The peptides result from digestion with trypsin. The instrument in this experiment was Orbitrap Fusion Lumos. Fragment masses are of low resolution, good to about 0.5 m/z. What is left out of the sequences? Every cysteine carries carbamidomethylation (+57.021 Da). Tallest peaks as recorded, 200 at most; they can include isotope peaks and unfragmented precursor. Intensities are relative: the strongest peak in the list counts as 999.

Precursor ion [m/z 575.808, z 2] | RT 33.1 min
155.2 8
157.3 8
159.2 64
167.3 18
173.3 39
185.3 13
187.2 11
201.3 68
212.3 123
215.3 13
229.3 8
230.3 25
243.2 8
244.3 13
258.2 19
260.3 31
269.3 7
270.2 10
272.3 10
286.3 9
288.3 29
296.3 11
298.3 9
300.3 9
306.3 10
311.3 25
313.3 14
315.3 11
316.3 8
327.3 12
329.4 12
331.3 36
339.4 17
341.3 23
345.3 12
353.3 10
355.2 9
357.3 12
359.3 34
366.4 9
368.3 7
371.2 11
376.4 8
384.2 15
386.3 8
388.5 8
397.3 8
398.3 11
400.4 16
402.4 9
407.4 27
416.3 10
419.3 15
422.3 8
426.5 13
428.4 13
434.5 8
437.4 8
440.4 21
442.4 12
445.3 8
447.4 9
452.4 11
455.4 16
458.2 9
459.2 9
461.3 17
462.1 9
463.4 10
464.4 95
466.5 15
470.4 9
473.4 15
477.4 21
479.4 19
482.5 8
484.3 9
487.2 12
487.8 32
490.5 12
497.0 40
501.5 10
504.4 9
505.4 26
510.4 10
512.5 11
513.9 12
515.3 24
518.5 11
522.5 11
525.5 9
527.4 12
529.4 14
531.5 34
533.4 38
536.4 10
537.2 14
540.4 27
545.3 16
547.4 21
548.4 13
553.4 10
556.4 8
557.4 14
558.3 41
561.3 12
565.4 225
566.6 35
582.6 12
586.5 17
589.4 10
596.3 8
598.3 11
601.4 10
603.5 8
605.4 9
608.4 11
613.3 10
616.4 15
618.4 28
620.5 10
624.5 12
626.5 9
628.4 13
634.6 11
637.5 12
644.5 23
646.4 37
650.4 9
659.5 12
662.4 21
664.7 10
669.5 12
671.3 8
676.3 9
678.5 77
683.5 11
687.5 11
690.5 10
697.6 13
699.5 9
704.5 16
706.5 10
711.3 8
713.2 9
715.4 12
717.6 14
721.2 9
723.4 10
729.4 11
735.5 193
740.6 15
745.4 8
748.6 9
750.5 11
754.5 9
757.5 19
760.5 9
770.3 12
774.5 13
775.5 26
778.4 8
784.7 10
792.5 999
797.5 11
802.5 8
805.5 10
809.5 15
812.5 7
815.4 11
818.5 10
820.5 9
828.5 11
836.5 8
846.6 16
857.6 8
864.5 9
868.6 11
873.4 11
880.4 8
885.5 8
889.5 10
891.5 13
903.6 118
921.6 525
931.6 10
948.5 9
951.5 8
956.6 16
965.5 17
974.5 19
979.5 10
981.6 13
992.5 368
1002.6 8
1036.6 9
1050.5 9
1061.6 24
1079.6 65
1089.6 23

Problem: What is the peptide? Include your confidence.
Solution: ASAEGGITGFLK
Confidence: 0.99

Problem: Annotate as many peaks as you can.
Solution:
ion	m/z
b2	159.2
b3-H2O	212.3
b3	230.3
y2	260.3
b4-H2O	341.3
b4	359.3
y3	407.4
y4	464.4
y10++	497.0
y11++	540.4
y5-H2O	547.4
a7	558.3
y5	565.4
y5 iso1	566.6
y6	678.5
y7	735.5
y8-NH3	775.5
y8	792.5
y9-H2O	903.6
y9	921.6
y10	992.5
y11-H2O	1061.6
y11	1079.6

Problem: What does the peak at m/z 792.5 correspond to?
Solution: m/z 792.5 is identified as y8, representing the last 8 residues (GGITGFLK), charge 1+.